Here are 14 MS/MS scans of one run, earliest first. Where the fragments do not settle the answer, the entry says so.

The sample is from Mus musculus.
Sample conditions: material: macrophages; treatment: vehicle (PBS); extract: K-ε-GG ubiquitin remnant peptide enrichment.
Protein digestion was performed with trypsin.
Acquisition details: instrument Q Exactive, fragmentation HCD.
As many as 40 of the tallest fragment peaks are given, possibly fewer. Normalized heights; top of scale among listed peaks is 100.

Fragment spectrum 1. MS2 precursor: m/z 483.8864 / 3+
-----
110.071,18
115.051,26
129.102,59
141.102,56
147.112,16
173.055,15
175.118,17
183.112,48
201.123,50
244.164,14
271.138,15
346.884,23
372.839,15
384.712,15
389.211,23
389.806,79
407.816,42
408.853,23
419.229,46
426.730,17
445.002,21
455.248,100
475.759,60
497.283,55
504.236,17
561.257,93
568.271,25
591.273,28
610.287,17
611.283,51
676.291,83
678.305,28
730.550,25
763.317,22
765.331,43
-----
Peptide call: EVK[+114.0429]DTSDGDNQK
Certainty: very high, 99%
Other possibilities: -
Peak labels:
-----
110.071,18 [?]
115.051,26 [?]
129.102,59 [y1-H2O]
141.102,56 [?]
147.112,16 [y1]
173.055,15 [?]
175.118,17 [?]
183.112,48 [?]
201.123,50 [a2]
244.164,14 [?]
271.138,15 [?]
346.884,23 [?]
372.839,15 [?]
384.712,15 [?]
389.211,23 [y3]
389.806,79 [?]
407.816,42 [?]
408.853,23 [?]
419.229,46 [?]
426.730,17 [?]
445.002,21 [?]
455.248,100 [?]
475.759,60 [?]
497.283,55 [?]
504.236,17 [y4]
561.257,93 [y5]
568.271,25 [b4-H2O]
591.273,28 [?]
610.287,17 [?]
611.283,51 [?]
676.291,83 [y6]
678.305,28 [?]
730.550,25 [?]
763.317,22 [y7]
765.331,43 [?]
-----

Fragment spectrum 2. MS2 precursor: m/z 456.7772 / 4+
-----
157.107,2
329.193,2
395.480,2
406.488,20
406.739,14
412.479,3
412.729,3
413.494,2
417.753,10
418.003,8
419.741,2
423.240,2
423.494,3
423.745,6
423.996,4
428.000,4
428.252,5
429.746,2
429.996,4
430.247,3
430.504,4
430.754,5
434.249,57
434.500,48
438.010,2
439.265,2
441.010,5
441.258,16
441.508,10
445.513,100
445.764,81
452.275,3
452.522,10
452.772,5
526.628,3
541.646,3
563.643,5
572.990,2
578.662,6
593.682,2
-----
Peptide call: no reliable match

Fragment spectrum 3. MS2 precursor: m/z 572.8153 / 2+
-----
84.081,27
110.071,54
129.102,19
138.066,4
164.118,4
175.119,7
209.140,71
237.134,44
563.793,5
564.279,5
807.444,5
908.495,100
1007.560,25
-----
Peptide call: HVTGGYK[+114.0429]LR
Certainty: high, 90%
Other possibilities: -
Peak labels:
-----
84.081,27 [?]
110.071,54 [imm. H]
129.102,19 [?]
138.066,4 [?]
164.118,4 [?]
175.119,7 [y1]
209.140,71 [a2]
237.134,44 [b2]
563.793,5 [?]
564.279,5 [?]
807.444,5 [y6]
908.495,100 [y7]
1007.560,25 [y8]
-----

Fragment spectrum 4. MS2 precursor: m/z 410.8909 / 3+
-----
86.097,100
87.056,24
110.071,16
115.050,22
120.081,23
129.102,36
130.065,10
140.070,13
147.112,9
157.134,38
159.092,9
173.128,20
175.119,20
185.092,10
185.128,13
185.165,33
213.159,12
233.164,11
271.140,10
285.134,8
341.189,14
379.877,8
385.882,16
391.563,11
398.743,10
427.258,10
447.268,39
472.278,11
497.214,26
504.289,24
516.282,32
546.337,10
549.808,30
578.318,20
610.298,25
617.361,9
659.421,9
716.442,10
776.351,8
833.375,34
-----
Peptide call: ETFHLVSK[+114.0429]R
Certainty: moderate, 75%
Other possibilities: -
Peak labels:
-----
86.097,100 [imm. L/I]
87.056,24 [?]
110.071,16 [imm. H]
115.050,22 [?]
120.081,23 [imm. F]
129.102,36 [?]
130.065,10 [?]
140.070,13 [?]
147.112,9 [?]
157.134,38 [?]
159.092,9 [?]
173.128,20 [?]
175.119,20 [y1]
185.092,10 [?]
185.128,13 [?]
185.165,33 [?]
213.159,12 [?]
233.164,11 [?]
271.140,10 [?]
285.134,8 [?]
341.189,14 [?]
379.877,8 [?]
385.882,16 [?]
391.563,11 [?]
398.743,10 [?]
427.258,10 [y6++]
447.268,39 [?]
472.278,11 [?]
497.214,26 [b4-H2O]
504.289,24 [y3]
516.282,32 [?]
546.337,10 [?]
549.808,30 [?]
578.318,20 [?]
610.298,25 [b5-H2O]
617.361,9 [?]
659.421,9 [?]
716.442,10 [y5]
776.351,8 [?]
833.375,34 [?]
-----

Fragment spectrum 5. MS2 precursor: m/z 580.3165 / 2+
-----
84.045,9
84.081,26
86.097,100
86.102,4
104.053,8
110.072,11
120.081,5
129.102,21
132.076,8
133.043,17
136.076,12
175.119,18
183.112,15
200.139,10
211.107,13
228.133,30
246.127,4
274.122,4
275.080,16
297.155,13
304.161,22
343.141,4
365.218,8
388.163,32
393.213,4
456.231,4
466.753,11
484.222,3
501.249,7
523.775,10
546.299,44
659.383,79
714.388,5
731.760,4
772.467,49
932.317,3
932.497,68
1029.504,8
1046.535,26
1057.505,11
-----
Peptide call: no reliable match

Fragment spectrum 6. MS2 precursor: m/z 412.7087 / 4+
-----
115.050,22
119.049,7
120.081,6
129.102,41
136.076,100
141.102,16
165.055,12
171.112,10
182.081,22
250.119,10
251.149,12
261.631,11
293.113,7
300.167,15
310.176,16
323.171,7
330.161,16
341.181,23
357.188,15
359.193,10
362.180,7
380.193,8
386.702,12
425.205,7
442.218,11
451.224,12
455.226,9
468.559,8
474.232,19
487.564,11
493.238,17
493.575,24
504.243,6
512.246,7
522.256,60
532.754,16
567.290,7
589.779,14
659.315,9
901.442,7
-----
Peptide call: unassigned

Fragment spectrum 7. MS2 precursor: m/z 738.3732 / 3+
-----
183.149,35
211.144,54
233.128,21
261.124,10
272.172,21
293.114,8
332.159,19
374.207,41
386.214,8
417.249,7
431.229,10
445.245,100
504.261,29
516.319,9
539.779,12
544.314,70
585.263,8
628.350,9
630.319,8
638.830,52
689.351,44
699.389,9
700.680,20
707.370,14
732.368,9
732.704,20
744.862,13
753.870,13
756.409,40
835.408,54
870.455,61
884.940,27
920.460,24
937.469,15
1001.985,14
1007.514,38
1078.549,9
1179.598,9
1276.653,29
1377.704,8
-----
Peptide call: none found

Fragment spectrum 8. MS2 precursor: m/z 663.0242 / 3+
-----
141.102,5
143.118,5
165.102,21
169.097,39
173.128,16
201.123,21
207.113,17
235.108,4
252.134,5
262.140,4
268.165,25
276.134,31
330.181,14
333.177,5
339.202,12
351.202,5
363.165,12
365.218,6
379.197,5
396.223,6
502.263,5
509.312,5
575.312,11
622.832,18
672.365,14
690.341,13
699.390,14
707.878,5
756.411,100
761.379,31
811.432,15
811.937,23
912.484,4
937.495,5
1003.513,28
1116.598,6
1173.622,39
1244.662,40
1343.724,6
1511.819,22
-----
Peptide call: unidentified

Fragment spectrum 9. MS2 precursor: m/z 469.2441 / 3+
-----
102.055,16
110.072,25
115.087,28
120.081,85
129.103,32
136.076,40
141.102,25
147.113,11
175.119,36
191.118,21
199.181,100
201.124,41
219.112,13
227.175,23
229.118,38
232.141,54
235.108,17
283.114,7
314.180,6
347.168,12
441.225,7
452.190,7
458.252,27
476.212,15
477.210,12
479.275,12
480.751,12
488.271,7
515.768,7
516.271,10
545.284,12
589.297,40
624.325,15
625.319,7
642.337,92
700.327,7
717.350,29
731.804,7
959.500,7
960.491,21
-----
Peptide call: no reliable match

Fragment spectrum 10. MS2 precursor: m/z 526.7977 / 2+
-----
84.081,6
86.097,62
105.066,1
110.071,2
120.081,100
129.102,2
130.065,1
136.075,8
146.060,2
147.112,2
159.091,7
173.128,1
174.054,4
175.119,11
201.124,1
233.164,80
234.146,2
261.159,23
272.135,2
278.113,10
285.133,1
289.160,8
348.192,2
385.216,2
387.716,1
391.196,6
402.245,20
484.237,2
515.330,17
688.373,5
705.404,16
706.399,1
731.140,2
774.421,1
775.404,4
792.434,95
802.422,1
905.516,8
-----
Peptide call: unassigned

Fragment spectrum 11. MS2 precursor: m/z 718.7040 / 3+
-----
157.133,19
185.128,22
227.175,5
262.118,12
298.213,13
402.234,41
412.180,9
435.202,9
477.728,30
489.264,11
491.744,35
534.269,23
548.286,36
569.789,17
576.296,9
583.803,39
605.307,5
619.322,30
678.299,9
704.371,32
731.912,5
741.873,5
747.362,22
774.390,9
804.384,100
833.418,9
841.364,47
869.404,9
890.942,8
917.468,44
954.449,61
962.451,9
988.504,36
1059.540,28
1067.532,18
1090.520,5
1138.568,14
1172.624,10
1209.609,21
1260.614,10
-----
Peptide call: none found

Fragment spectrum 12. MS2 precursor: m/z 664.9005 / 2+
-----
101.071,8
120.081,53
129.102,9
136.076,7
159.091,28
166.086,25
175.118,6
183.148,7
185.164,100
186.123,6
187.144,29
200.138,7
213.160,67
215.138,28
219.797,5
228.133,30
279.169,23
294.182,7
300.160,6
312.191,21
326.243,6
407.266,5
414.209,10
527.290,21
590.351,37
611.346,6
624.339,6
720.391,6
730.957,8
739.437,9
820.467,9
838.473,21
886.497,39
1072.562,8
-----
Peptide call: no confident match

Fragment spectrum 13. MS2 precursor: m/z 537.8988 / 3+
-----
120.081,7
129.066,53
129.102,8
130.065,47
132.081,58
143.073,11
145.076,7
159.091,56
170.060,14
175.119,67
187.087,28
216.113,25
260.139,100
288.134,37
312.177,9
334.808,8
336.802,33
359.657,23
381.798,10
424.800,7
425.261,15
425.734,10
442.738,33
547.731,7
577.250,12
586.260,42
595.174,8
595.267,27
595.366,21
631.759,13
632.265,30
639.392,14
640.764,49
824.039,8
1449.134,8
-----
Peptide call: not identified

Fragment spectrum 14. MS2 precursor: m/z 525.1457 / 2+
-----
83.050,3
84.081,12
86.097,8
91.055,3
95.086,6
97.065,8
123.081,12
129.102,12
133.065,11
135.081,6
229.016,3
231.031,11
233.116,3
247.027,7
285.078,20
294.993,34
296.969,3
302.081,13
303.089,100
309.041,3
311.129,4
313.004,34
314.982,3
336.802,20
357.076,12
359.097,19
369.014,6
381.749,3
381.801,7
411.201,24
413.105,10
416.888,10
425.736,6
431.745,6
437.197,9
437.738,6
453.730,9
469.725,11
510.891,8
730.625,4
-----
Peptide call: none found